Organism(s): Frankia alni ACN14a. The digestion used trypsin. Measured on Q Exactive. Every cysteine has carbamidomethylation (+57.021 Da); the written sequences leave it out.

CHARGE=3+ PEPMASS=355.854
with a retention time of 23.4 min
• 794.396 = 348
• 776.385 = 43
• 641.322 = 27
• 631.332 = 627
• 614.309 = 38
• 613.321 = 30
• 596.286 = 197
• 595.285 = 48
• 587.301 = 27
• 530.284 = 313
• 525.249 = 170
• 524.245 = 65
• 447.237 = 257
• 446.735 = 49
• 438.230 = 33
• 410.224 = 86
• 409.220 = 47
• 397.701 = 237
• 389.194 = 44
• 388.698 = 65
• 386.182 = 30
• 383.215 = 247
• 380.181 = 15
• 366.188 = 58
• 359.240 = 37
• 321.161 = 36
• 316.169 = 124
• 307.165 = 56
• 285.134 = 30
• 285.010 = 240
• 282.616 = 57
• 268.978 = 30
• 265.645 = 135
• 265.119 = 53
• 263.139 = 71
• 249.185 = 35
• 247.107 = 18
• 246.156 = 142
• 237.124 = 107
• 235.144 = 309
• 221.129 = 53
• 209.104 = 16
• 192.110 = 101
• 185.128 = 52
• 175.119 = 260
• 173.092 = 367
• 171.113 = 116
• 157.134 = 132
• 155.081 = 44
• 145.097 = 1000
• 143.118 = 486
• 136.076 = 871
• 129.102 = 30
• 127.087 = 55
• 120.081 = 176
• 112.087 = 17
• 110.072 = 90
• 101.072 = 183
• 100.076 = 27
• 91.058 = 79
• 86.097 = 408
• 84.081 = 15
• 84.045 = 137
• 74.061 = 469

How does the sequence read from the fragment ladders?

The neutral mass of the precursor (m/z 355.854, 3+) is 1064.540 Da.

y series, C-terminal residue first, counted from water plus a proton (19.018):
y1 175.119: +156.101 = R
y2 246.156: +71.037 = A
y3 383.215: +137.059 = H
y4 530.284: +147.069 = F
y5 631.332: +101.048 = T
y6 794.396: +163.064 = Y
Subtracting the last y ion from MH+: 271.15 = a gap, not read here

Sequence with mass gaps: {271.15}YTFHAR.

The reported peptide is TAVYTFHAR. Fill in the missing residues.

- TAV: calculated 271.153, observed 271.15
Calculated mass 1064.540 Da; observed 1064.540 Da.

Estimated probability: 99%
Interpreted peaks: a(1) = 74.06, imm. H = 110.07, imm. R-NH3 = 112.09, imm. F = 120.08, imm. Y = 136.08, int. AV-CO = 143.12, a(2) = 145.10, b(2)-H2O = 155.08, int. AV = 171.11, b(2) = 173.09, y(1) = 175.12, y(3) 2+ = 192.11, int. HA = 209.10, int. VY-CO = 235.14, int. YT-CO = 237.12, y(2) = 246.16, int. YT-H2O = 247.11, int. VY = 263.14, int. YT = 265.12, y(4) 2+ = 265.65, int. FH = 285.13, y(5)-H2O 2+ = 307.17, y(5) 2+ = 316.17, y(3)-NH3 = 366.19, y(3) = 383.22, int. TFH = 386.18, y(6)-H2O 2+ = 388.70, y(6) 2+ = 397.70, y(7)-H2O 2+ = 438.23, y(7) 2+ = 447.24, y(4) = 530.28, y(5)-H2O = 613.32, y(5)-NH3 = 614.31, y(5) = 631.33, y(6)-H2O = 776.39, y(6) = 794.40